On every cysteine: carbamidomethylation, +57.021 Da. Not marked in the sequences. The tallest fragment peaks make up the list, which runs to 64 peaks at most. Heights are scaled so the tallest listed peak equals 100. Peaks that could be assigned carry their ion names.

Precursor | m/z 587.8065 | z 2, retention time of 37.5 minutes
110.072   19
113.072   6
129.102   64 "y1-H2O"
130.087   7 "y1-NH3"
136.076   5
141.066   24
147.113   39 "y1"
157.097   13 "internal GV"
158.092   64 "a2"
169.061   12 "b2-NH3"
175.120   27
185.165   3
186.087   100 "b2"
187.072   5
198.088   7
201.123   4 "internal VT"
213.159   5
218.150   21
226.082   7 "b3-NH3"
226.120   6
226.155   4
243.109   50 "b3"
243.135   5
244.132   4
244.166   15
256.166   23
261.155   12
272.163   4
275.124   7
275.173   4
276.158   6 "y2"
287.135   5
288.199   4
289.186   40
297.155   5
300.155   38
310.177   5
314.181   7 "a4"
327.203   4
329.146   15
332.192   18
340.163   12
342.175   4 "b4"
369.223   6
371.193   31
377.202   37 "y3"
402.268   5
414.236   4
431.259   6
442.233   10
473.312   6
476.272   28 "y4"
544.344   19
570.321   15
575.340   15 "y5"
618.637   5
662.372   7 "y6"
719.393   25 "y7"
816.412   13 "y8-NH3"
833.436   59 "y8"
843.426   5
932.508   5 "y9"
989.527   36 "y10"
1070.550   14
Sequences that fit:
1. NAGVNGSVVTEK: near certain, 99%
PTMs: none
Molecular formula: C48H83N15O19
Monoisotopic mass: 1173.5990 Da
Backbone bonds with an ion: 10 of 11
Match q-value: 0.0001
Order not shown by the fragments: N1-A2

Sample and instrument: Protein digestion was performed with trypsin. Note that the instrument was Q Exactive.